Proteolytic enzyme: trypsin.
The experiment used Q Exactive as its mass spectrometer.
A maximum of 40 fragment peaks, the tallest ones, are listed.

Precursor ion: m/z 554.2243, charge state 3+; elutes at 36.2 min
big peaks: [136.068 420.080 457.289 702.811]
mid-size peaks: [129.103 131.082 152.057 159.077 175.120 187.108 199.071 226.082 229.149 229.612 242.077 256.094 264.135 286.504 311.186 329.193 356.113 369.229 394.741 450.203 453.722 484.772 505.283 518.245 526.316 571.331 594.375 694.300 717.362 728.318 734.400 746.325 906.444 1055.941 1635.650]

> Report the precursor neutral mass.
Result 1659.651 Da; calc: (m/z − 1.00728) × 3.

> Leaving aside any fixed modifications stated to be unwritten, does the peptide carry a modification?
Yes, this peptide carries phosphorylation on S4.

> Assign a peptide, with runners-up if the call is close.
ASGS(+79.97)ENEGDYNPGRK
Reliability: high

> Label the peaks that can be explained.
mz,ion
457.289,y4
702.811,y13-H3PO4++
734.400,y6
131.082,a2
571.331,y5
906.444,y8
159.077,b2
746.325,y14-H3PO4++
229.149,y4++
453.722,y8++
311.186,internal PGR
129.103,y1-H2O
717.362,y6-NH3
518.245,y9++